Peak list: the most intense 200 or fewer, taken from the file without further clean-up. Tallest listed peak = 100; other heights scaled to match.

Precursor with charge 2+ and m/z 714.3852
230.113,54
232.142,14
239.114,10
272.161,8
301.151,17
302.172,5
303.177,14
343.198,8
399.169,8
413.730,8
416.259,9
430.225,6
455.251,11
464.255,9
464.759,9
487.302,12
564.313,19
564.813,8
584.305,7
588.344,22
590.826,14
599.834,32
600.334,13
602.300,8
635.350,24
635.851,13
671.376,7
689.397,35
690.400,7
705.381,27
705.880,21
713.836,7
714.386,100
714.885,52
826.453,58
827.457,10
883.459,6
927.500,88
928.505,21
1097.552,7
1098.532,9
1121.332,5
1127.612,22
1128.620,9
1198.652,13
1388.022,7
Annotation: 230.113 is b3, 232.142 is y2, 239.114 is internal TH, 272.161 is internal AK[Lactyl], 301.151 is b4, 302.172 is internal K[Lactyl]T, 303.177 is y3, 343.198 is internal AAK[Lactyl], 413.730 is y8 2+, 416.259 is y4, 455.251 is y9-H2O 2+, 464.255 is y9 2+, 464.759 is y9 2+ 13C, 487.302 is y5, 564.313 is y10 2+, 564.813 is y10 2+ 13C, 584.305 is b6-H2O, 588.344 is y6, 590.826 is y11-H2O 2+, 599.834 is y11 2+, 600.334 is y11 2+ 13C, 635.350 is y12 2+, 635.851 is y12 2+ 13C, 671.376 is y7-H2O, 689.397 is y7, 690.400 is y7 13C, 705.381 is precursor-H2O 2+, 705.880 is precursor-H2O 2+ 13C, 714.386 is precursor 2+, 714.885 is precursor 2+ 13C, 826.453 is y8, 827.457 is y8 13C, 927.500 is y9, 928.505 is y9 13C, 1127.612 is y10, 1128.620 is y10 13C, 1198.652 is y11
Proposed sequence: SAAAK[Lactyl]THTTALAGR
How sure: 0.75
Not ruled out: other (prob. 0.25)

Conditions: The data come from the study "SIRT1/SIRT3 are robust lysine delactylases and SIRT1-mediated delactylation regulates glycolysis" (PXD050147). Organism: Homo sapiens. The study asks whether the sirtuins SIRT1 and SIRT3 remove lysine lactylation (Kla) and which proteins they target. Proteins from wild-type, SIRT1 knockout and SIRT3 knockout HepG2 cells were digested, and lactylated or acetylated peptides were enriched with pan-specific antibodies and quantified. Sample details: strain: HepG2; material: cells; health: hepatoblastoma; genotype: SIRT1 knockout; extract: lysine lactylation peptide enrichment (pan anti-Kla). The enzyme used for digestion was trypsin. Fragmentation by HCD; spectra measured on Q Exactive HF.